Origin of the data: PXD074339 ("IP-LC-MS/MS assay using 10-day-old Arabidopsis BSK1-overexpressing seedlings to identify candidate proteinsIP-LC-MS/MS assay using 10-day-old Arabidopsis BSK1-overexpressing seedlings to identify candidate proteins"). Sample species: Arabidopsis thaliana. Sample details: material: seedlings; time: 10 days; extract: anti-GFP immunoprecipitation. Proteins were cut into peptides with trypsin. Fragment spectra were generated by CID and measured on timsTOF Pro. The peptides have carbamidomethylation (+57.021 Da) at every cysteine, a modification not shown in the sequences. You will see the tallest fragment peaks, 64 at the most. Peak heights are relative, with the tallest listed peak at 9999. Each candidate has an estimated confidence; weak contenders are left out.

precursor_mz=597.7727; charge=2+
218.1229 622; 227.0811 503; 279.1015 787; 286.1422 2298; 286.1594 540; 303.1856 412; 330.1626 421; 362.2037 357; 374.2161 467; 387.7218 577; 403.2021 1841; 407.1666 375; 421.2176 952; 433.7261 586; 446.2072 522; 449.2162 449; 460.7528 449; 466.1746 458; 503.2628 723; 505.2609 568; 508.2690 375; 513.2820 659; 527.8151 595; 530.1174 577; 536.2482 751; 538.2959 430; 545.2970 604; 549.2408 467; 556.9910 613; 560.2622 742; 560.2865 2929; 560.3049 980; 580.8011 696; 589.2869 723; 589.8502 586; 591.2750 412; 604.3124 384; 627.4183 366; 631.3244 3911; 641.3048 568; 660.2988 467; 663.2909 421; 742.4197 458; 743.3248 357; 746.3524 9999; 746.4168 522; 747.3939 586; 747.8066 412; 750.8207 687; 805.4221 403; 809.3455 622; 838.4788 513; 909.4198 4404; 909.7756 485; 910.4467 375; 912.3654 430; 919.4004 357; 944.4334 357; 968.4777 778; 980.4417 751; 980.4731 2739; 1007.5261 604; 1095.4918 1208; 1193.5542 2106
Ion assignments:
mz,ion
303.1856,y2 +QR
374.2161,y3 +A
503.2628,y4 +E
560.2865,y5 +G
631.3244,y6 +A
746.3524,y7 +D
909.4198,y8 +Y
1095.4918,y10 +DA
286.1422,b3 +VDA
286.1594,y2-NH3
446.2072,y8-H2O 2+
279.1015,internal-YD
Ranking: {"VDAYDAGEAQR": "99%"}
Modifications: none
Calculated mass: 1193.5313 Da
Matched intensity: 46%
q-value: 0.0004
Specificity: one end was not made by the enzyme
Stretches of unproven order: D2-A3, Q10-R11